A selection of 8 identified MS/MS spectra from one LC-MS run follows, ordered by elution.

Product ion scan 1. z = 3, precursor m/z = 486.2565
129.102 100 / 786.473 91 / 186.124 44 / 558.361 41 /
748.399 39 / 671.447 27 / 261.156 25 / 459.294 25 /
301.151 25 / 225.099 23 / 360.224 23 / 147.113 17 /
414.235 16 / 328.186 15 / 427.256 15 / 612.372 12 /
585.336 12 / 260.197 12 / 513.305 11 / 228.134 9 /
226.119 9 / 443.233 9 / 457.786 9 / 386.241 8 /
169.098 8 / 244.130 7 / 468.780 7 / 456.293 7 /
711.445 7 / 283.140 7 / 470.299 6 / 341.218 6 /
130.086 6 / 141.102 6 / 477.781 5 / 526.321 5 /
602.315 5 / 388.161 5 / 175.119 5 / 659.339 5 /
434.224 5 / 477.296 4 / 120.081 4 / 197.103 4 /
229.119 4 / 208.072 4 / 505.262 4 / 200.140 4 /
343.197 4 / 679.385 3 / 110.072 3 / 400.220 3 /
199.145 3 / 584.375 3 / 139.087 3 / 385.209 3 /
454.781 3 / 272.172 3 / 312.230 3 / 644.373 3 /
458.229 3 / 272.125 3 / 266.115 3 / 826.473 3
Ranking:
  KIHTGFNGPATGEK - fairly confident, 90%
Fragment assignments: 110.072 imm(H); 120.081 imm(F); 129.102 y1-H2O; 130.086 y1-NH3; 147.113 y1; 244.130 y5-H2O^2+; 434.224 y4; 505.262 y5; 602.315 y6; 659.339 y7
Probable second peptide in the scan: GKDIVVVNK, 2+, precursor 486.30. Ions: 186.124 b2; 261.156 y2; 301.151 b3; 360.224 y3; 414.235 b4; 459.294 y4; 513.305 b5; 558.361 y5; 612.372 b6; 671.447 y6; 711.445 b7; 786.473 y7

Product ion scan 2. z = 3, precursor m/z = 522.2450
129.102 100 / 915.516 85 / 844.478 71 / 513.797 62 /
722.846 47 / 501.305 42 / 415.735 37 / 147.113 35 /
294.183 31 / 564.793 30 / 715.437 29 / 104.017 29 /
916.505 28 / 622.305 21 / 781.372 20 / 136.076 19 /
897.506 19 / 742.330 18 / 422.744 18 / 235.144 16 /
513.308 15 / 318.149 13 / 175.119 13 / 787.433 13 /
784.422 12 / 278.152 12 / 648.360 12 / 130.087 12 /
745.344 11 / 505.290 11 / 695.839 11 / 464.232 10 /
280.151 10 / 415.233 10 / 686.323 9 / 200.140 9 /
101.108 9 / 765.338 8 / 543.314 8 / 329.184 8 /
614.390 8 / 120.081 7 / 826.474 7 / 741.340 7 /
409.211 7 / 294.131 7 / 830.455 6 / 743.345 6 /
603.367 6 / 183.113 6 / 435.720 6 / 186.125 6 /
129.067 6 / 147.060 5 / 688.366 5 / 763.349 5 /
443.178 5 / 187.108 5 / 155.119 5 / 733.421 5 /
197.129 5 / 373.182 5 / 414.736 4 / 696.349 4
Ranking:
  C[+71.0371]FDQRVPEETNR - fairly confident, 90%
Fragment assignments: 120.081 imm(F); 147.060 a1; 175.119 y1; 294.131 a2; 373.182 y6^2+; 464.232 y11^3+; 564.793 y9^2+; 622.305 y10^2+; 695.839 y11^2+; 745.344 y6
Probable second peptide in the scan: KAETLPSGLK, 2+, precursor 522.31. Ions: 147.113 y1; 200.140 b2; 329.184 b3; 501.305 y5; 543.314 b5; 614.390 y6; 715.437 y7; 784.422 b8; 844.478 y8; 897.506 b9; 915.516 y9

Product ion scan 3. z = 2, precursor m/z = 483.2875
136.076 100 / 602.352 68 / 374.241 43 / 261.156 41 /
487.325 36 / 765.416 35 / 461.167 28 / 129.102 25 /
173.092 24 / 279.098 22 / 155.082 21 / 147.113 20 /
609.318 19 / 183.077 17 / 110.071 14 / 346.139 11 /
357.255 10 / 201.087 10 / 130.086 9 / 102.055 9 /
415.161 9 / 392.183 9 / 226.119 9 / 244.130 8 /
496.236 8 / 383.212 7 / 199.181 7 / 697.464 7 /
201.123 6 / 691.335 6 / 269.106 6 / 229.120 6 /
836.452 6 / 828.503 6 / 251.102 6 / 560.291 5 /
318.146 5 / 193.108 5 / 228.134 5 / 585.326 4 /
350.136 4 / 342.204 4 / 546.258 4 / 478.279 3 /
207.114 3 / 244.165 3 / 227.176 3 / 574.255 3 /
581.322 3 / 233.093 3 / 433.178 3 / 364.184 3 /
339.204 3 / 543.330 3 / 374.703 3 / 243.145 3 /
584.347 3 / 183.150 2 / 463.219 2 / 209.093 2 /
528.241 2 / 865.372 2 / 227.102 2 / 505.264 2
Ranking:
  HMLNIPIK - fairly confident, 90%
Fragment assignments: 110.071 imm(H); 129.102 y1-H2O; 130.086 y1-NH3; 147.113 y1; 269.106 b2; 357.255 y3; 364.184 b3-H2O; 496.236 b4; 581.322 a5; 609.318 b5; 697.464 y6; 828.503 y7
Probable second peptide in the scan: EAYDILNK, 2+, precursor 483.25. Ions: 201.087 b2; 261.156 y2; 374.241 y3; 487.325 y4; 602.352 y5; 765.416 y6; 836.452 y7

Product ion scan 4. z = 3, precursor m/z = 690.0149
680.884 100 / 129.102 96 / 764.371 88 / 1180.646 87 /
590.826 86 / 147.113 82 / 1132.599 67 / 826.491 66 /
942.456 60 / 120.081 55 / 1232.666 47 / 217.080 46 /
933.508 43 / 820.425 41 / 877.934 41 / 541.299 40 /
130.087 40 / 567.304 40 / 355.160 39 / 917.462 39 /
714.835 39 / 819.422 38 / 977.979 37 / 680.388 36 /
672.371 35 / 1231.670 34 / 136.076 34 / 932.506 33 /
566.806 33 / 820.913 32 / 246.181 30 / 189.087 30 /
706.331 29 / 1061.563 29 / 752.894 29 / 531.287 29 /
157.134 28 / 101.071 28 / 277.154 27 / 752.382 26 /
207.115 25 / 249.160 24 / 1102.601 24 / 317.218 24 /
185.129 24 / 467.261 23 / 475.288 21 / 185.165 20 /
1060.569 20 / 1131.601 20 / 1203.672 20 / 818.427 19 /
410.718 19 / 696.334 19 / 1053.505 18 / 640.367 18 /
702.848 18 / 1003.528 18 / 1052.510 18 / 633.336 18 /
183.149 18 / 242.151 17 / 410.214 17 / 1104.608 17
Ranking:
  LAENIVNYRNENGAFTSR - fairly confident, 90%
Fragment assignments: 120.081 imm(F); 136.076 imm(Y); 157.134 a2; 185.129 b2; 541.299 b5; 640.367 b6; 714.835 y12^2+; 764.371 y13^2+; 820.913 y14^2+; 877.934 y15^2+; 942.456 y16^2+; 977.979 y17^2+

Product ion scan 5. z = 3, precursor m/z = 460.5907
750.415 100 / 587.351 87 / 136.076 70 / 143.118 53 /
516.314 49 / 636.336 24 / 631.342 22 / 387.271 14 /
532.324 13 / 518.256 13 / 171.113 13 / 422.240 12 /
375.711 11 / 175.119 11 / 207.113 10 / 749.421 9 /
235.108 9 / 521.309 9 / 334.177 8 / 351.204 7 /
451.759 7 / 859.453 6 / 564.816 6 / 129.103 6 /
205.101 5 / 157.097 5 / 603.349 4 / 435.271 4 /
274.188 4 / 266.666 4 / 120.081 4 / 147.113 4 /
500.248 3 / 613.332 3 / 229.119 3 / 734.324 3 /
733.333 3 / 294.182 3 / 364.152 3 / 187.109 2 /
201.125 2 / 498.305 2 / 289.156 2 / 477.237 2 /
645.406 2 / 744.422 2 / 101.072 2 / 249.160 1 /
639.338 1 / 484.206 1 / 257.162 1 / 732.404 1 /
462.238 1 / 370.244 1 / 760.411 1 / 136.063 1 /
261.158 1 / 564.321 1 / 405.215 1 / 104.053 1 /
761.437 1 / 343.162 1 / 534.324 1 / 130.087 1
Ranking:
  KGTSSGLLDVAGFK - confident, 99%
Fragment assignments: 120.081 imm(F); 129.103 y1-H2O; 130.087 y1-NH3; 147.113 y1; 261.158 y5^2+; 294.182 y2; 334.177 y3-NH3; 343.162 internal DVAG; 351.204 y3; 405.215 y4-NH3; 422.240 y4; 500.248 b6-H2O; 518.256 b6; 521.309 y5; 603.349 a7; 613.332 b7-H2O; 631.342 b7; 636.336 y6; 744.422 b8; 749.421 y7; 859.453 b9
Probable second peptide in the scan: GLYAELVR, 2+, precursor 460.77. Ions: 171.113 b2; 175.119 y1; 274.188 y2; 387.271 y3; 516.314 y4; 587.351 y5; 750.415 y6

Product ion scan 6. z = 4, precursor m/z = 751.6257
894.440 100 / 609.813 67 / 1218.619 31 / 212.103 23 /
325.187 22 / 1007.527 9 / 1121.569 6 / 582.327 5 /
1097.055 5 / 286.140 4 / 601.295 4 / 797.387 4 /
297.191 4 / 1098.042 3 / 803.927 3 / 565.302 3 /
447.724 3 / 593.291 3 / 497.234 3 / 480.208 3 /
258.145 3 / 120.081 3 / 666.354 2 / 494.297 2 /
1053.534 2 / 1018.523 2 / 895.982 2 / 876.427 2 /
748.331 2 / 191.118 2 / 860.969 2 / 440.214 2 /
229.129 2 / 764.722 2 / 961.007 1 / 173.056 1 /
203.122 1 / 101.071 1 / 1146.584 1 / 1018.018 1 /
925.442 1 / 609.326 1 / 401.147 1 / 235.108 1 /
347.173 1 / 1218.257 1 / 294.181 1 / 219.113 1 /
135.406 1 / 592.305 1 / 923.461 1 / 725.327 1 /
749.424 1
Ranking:
  FAQYAMVSADEAIADSKLDLDALDKFR - fairly confident, 90%
Fragment assignments: 101.071 imm(Q); 120.081 imm(F); 191.118 a2; 219.113 b2; 347.173 b3; 565.302 y4; 749.424 y6; 764.722 y21^3+; 803.927 y14^2+; 895.982 y16^2+; 1018.018 y18^2+; 1018.523 y18^2+ M+1; 1053.534 y19^2+; 1097.055 y20^2+; 1146.584 y21^2+
Probable second peptide in the scan: DGLPNIPGMDSLFK, 2+, precursor 752.38. Ions: 173.056 b2; 286.140 b3; 294.181 y2; 494.297 y4; 497.234 b5; 609.326 y5; 797.387 y7; 894.440 y8; 1121.569 y10; 1218.619 y11

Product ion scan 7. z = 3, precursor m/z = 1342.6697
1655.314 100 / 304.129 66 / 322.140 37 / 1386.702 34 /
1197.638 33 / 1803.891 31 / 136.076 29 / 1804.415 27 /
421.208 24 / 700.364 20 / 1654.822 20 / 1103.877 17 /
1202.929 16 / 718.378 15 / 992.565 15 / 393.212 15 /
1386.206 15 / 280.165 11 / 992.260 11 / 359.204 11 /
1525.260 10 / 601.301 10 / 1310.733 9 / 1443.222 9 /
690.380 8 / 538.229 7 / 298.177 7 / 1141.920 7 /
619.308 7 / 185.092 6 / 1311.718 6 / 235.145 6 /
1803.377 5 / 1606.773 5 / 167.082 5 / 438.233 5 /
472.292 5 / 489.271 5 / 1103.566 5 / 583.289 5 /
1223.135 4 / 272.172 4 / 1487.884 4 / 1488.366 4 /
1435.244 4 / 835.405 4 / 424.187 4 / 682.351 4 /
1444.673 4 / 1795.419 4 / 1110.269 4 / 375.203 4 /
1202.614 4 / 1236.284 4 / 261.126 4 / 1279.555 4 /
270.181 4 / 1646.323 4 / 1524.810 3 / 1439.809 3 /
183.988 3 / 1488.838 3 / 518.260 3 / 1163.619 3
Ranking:
  GTYVPSIPYYNPETGEEVFIDSEKLPSNQWLISPR - fairly confident, 90%
Fragment assignments: 136.076 imm(Y); 167.082 internal PS-H2O; 185.092 internal PS; 261.126 internal PY; 272.172 y2; 280.165 internal PSI-H2O; 298.177 internal PSI; 304.129 b3-H2O; 322.140 b3; 359.204 y3; 393.212 a4; 421.208 b4; 424.187 internal PYY; 472.292 y4; 489.271 internal EVFI; 518.260 b5; 538.229 internal PYYN; 690.380 a7; 700.364 b7-H2O; 718.378 b7; 1197.638 y10; 1310.733 y11; 1386.206 y24^2+; 1386.702 y24^2+ M+1; 1443.222 y25^2+; 1646.323 y28-NH3^2+; 1654.822 y28^2+; 1803.377 y31^2+

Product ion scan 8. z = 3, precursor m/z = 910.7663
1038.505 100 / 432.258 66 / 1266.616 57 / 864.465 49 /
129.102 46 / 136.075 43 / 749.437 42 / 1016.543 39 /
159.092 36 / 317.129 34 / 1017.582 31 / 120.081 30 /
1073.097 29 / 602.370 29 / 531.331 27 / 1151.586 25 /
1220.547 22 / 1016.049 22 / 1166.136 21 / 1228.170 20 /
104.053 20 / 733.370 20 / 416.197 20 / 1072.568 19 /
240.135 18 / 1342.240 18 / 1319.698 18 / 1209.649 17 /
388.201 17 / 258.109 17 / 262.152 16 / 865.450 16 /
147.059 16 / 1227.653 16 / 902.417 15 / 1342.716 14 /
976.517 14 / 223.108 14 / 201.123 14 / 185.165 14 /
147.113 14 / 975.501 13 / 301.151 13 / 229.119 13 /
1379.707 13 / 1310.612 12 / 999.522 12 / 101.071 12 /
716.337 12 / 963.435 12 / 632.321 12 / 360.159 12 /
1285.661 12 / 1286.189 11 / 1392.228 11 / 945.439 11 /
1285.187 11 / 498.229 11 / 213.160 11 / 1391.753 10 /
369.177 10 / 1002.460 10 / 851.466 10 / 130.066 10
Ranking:
  SYQEGLGEVQEMIDIC[+71.0371]DFAVGLSR - fairly confident, 90%
Fragment assignments: 101.071 imm(Q); 104.053 imm(M); 120.081 imm(F); 136.075 imm(Y); 201.123 internal LS; 223.108 a2; 229.119 internal EV; 258.109 internal QE; 262.152 y2; 360.159 internal MID; 432.258 y4; 531.331 y5; 602.370 y6; 749.437 y7; 864.465 y8; 945.439 b9-H2O; 963.435 b9; 1038.505 y9; 1151.586 y10; 1220.547 b11; 1266.616 y11; 1379.707 y12

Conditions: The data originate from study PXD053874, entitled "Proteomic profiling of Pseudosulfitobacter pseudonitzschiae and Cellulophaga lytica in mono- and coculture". Species listed for the study: Cellulophaga lytica and Pseudosulfitobacter pseudonitzschiae. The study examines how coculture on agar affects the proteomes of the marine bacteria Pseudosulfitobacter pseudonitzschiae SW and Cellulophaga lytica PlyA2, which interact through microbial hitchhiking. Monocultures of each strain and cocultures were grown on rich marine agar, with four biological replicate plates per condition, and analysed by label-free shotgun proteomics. Experimental condition: material: cells from agar colonies; medium: RMAR agar (1.2% agar). Peptides were generated by digestion with trypsin. For these measurements the instrument was Orbitrap Exploris 480 and fragmentation was done by HCD.